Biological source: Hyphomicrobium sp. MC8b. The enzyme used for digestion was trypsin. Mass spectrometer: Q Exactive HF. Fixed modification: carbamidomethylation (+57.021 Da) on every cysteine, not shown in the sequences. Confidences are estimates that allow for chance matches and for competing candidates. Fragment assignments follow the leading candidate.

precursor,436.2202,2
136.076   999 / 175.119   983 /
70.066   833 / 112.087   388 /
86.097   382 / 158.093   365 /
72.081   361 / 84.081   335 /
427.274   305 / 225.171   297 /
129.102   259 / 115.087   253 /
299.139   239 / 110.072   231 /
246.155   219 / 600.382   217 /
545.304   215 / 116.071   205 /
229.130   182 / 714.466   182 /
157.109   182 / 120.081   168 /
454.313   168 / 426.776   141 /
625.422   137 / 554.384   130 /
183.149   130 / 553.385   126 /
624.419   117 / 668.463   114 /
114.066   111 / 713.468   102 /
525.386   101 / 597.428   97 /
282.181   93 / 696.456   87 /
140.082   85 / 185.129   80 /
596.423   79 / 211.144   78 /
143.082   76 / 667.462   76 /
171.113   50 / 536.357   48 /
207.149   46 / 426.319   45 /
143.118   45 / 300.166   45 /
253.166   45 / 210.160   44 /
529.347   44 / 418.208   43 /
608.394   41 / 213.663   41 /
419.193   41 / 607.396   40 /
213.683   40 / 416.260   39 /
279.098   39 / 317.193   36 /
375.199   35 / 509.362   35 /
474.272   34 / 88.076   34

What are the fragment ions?
| m/z | ion |
|---|---|
| 175.119 | y1 +R |
| 246.155 | y2 +A |
| 375.199 | y3 +E |
| 474.272 | y4 +V |
| 545.304 | y5 +A |
| 157.109 | y1-H2O |
| 158.093 | y1-NH3 |
| 229.130 | y2-NH3 |
| 299.139 | a2 |
| 72.081 | immonium V |
| 112.087 | immonium R-NH3 |
| 136.076 | immonium Y |

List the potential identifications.
#1 YYAVEAR (confidence 0.98)

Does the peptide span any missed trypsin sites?
Zero.

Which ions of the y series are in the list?
y1, y2, y3, y4 and y5.